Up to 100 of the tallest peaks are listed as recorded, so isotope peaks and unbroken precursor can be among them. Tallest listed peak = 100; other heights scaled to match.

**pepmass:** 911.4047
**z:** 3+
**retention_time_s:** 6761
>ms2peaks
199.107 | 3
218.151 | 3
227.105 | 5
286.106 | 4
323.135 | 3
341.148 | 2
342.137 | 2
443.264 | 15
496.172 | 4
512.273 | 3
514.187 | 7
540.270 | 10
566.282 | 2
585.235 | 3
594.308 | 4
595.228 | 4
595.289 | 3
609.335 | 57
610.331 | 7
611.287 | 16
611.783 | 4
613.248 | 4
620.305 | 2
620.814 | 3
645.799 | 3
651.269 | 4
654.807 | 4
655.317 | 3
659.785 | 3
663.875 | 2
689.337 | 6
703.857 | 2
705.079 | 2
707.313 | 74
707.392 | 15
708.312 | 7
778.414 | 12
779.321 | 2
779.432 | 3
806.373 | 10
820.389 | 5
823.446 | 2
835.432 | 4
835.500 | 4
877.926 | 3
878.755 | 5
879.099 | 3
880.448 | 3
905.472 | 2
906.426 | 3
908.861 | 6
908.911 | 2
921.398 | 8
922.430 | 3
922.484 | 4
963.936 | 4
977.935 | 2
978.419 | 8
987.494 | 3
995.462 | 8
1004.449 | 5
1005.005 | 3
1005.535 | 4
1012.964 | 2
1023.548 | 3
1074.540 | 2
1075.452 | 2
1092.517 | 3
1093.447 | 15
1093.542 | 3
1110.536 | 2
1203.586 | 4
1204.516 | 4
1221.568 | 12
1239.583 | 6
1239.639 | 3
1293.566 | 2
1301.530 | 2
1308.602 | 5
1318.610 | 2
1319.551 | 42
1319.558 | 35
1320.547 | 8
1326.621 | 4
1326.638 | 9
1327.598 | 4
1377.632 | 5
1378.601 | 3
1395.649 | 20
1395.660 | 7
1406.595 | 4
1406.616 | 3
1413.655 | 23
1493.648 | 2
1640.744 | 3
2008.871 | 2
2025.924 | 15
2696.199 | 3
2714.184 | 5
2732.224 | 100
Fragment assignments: -
Rank 1: no reliable match

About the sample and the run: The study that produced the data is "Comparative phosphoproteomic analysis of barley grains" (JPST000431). Digested with trypsin. The measurements were made on TripleTOF 5600.